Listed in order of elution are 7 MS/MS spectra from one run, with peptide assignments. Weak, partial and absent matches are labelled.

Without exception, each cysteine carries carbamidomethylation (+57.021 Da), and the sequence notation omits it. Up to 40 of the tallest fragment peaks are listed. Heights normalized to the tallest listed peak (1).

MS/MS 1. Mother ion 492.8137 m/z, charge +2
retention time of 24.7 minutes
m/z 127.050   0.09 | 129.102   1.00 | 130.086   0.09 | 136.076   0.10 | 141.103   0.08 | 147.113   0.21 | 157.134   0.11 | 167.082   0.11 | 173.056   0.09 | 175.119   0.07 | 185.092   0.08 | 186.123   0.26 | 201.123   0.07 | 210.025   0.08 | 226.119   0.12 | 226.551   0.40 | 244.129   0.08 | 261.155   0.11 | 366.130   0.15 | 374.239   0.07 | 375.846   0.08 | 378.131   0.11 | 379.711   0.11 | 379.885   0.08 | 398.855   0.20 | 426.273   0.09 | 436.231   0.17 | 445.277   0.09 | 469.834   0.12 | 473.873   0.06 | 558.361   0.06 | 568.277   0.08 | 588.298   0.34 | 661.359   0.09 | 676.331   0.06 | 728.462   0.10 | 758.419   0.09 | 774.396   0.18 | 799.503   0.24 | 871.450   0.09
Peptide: GKAGLLALNK
Confidence: 99%
Chemical formula: C44H81N13O12
Calculated mass: 983.6128 Da
Observed mass: 983.613 Da
Annotation:
| m/z | ion |
|---|---|
| 129.102 | y1-H2O |
| 130.086 | y1-NH3 |
| 147.113 | y1 |
| 186.123 | b2 |
| 244.129 | y2-NH3 |
| 261.155 | y2 |
| 374.239 | y3 |
| 445.277 | y4 |
| 558.361 | y5 |
| 728.462 | y7 |
| 799.503 | y8 |

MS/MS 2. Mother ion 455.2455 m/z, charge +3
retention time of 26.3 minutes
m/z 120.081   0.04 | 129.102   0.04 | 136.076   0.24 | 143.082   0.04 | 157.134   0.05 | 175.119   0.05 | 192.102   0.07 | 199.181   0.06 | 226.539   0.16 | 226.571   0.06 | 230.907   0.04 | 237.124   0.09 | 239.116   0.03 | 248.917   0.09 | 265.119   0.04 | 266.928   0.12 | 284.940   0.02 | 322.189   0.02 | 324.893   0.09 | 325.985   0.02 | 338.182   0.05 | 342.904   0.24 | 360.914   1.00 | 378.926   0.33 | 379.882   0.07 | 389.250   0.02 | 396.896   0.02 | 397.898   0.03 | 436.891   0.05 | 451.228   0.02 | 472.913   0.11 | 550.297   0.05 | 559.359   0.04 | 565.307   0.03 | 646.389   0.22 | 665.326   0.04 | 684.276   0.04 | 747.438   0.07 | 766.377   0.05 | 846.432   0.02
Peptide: LLAGYEEEGRVK
Confidence: 60%
Observed mass: 1362.715 Da
Annotation:
| m/z | ion |
|---|---|
| 129.102 | y1-H2O |
| 136.076 | Y immonium |
| 199.181 | a2 |
| 846.432 | y7 |
Likely co-fragmented peptide: AATDVEFR/2 at m/z 454.73, with b2 143.082, y1 175.119, y2 322.189, y3 451.228, y4 550.297, y5 665.326, y6 766.377

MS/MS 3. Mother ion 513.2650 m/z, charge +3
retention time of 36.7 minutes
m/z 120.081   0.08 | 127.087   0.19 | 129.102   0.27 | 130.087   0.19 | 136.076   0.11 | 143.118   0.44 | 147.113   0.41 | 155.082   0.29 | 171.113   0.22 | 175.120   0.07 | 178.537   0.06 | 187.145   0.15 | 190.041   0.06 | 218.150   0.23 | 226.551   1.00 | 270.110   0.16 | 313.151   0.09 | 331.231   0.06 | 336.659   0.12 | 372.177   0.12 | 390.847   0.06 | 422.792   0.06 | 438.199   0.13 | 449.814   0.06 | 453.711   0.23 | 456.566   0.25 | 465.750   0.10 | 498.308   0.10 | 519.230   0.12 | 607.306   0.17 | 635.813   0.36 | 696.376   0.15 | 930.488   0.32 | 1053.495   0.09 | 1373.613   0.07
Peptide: VAPGPDAPHAYMLAK
Confidence: 99%
Chemical formula: C70H108N18O19S
Calculated mass: 1536.7759 Da
Observed mass: 1536.773 Da
Annotation:
| m/z | ion |
|---|---|
| 127.087 | internal PG-CO |
| 129.102 | y1-H2O |
| 130.087 | y1-NH3 |
| 136.076 | Y immonium |
| 143.118 | a2 |
| 147.113 | y1 |
| 155.082 | internal PG |
| 171.113 | b2 |
| 218.150 | y2 |
| 270.110 | internal GPD |
| 331.231 | y3 |
| 438.199 | internal PGPDA |
| 456.566 | y13 3+ |
| 465.750 | y8 2+ |
| 607.306 | y11 2+ |
| 635.813 | y12 2+ |
| 696.376 | y6 |
| 930.488 | y8 |

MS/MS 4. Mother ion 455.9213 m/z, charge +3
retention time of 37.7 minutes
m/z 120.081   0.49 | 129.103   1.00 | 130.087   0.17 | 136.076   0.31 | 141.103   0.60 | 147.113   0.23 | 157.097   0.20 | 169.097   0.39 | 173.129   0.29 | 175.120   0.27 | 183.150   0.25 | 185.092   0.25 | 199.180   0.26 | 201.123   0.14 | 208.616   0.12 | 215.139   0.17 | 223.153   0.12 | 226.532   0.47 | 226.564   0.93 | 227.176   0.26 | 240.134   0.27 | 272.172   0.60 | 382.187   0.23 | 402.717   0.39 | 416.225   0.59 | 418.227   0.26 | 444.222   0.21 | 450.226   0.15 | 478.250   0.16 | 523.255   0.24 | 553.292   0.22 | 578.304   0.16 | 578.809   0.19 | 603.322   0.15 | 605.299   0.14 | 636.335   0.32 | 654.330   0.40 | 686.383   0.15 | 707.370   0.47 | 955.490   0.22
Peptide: LPSLTTVTHPSGR
Confidence: 99%
Chemical formula: C59H100N18O19
Calculated mass: 1364.7412 Da
Observed mass: 1364.742 Da
Annotation:
| m/z | ion |
|---|---|
| 175.120 | y1 |
| 183.150 | a2 |
| 208.616 | y4 2+ |
| 416.225 | y4 |
| 418.227 | y12 3+ |
| 478.250 | y9 2+ |
| 553.292 | y5 |
| 578.304 | y11 2+ |
| 578.809 | y11 2+ 13C |
| 654.330 | y6 |
| 955.490 | y9 |

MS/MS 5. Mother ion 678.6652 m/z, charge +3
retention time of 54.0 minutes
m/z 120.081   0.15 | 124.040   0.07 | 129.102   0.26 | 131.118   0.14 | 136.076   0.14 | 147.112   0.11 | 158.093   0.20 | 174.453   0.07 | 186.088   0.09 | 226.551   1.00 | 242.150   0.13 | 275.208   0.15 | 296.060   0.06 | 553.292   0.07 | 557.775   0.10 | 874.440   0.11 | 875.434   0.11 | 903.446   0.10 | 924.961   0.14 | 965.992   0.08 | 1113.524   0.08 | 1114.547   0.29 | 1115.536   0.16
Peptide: NATYEERLDFLEYDKK
Confidence: 90%
Chemical formula: C91H136N22O31
Calculated mass: 2032.9742 Da
Observed mass: 2032.974 Da
Annotation:
| m/z | ion |
|---|---|
| 120.081 | F immonium |
| 129.102 | y1-H2O |
| 136.076 | Y immonium |
| 147.112 | y1 |
| 158.093 | a2 |
| 186.088 | b2 |
| 275.208 | y2 |
| 553.292 | y4 |
| 874.440 | y13 2+ |
| 924.961 | y14 2+ |

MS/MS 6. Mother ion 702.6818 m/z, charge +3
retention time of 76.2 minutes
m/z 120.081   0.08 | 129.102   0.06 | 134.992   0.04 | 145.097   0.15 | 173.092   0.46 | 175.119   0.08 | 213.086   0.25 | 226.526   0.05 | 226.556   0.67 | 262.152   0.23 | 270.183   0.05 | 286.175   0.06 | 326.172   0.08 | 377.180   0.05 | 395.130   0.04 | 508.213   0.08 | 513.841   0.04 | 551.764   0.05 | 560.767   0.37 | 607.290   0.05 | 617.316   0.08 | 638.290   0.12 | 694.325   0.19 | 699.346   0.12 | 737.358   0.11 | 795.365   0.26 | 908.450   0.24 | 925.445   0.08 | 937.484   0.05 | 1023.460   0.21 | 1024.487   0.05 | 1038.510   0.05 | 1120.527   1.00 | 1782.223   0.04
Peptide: ARDQLDPELMSLVGEGYGR
Confidence: 90%
Chemical formula: C89H144N26O31S
Calculated mass: 2105.0212 Da
Observed mass: 2105.024 Da
Annotation:
| m/z | ion |
|---|---|
| 175.119 | y1 |
| 638.290 | y6 |
| 699.346 | b6 |
| 737.358 | y7 |
| 925.445 | b8 |
| 937.484 | y9 |
| 1038.510 | b9 |
Likely co-fragmented peptide: TALPDLTSVMDSR/2 at m/z 703.35, with b2 173.092, y2 262.152, b3 286.175, y3 377.180, y5 607.290, y7 795.365, y8 908.450, y10 1120.527

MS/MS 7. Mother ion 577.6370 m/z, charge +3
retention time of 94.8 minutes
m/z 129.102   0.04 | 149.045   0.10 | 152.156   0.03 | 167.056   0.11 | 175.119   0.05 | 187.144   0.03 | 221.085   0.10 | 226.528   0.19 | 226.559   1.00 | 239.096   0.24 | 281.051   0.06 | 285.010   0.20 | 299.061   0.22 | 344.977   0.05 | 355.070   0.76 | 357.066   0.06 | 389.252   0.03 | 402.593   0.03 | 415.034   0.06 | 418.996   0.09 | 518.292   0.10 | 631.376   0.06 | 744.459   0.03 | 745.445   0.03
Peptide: EGDEKWLELIETLR
Confidence: 90%
Chemical formula: C77H123N19O26
Calculated mass: 1729.8887 Da
Observed mass: 1729.889 Da
Annotation:
| m/z | ion |
|---|---|
| 175.119 | y1 |
| 389.252 | y3 |
| 518.292 | y4 |
| 631.376 | y5 |
| 744.459 | y6 |

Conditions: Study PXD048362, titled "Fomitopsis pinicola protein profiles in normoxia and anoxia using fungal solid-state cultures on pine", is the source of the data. Sample: Fomitopsis pinicola. Proteins were proteolysed with trypsin. What were the spectra measured on? Orbitrap Exploris 480.